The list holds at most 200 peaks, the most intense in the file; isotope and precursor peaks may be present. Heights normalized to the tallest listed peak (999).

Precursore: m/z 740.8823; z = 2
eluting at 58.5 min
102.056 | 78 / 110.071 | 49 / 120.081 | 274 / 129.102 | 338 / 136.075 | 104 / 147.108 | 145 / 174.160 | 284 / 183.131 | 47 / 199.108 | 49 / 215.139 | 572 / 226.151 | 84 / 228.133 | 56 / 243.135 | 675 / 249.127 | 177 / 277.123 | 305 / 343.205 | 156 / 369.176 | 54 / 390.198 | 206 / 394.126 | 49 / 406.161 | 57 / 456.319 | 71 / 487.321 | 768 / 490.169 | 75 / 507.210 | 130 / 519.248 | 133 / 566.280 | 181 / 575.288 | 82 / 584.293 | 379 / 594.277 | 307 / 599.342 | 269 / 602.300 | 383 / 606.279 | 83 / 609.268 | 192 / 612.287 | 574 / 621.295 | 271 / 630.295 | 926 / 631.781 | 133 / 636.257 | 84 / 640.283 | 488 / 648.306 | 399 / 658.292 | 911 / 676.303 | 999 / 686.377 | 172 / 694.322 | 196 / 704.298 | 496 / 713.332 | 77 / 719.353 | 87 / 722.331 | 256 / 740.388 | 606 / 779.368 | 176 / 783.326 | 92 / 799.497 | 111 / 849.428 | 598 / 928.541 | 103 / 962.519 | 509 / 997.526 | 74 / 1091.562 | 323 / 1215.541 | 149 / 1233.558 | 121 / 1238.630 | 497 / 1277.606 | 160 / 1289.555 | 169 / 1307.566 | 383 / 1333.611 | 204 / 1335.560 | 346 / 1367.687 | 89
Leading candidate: IEFELYDDIVPK
Est. probability: 0.99
Other candidates: n/a
Modified residues: none; Error: +0.2 ppm; Share of listed intensity explained: 28%; Bond coverage: 7 of 11; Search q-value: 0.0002; Precursor neutral mass: 1479.750 Da
Interpreted peaks: 243.135 b2 | 849.428 y7 | 215.139 a2 | 962.519 y8 | 1238.630 y10 | 129.102 y1-H2O | 1091.562 y9 | 120.081 imm. F | 390.198 b3 | 686.377 y6 | 519.248 b4 | 507.210 internal-LYDD | 136.075 imm. Y | 1367.687 y11 | 102.056 imm. E | 456.319 y4 | 406.161 internal-EFE | 394.126 internal-YDD

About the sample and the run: Protease: trypsin.